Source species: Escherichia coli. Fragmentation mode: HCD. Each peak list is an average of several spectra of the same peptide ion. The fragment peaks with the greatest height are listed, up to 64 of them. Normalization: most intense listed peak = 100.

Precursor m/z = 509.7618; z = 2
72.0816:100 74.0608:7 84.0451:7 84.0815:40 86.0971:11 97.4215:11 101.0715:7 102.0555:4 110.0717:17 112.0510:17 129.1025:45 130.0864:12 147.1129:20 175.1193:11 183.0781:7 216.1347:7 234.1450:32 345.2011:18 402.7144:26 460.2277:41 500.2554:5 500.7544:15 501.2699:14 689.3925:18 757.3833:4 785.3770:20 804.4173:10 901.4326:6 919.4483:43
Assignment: VN[Deamidated]DLRGESK, 99%
PTMs: deamidation on N2
Formula: C41H71N13O17
Monoisotopic mass: 1017.5091 Da
Bonds covered: 5 of 8
Stretches of unproven order: L4-E7
Assignments: 72.0816 immonium V | 84.0451 immonium E-H2O | 84.0815 immonium K-NH3 | 86.0971 immonium L/I | 102.0555 immonium E | 129.1025 y1-H2O | 130.0864 y1-NH3 | 147.1129 y1 | 216.1347 y2-H2O | 234.1450 y2 | 345.2011 y6++ | 402.7144 y7++ | 460.2277 y8++ | 500.7544 p-H2O++ | 689.3925 y6 | 757.3833 a7 | 785.3770 b7 | 804.4173 y7 | 901.4326 y8-H2O | 919.4483 y8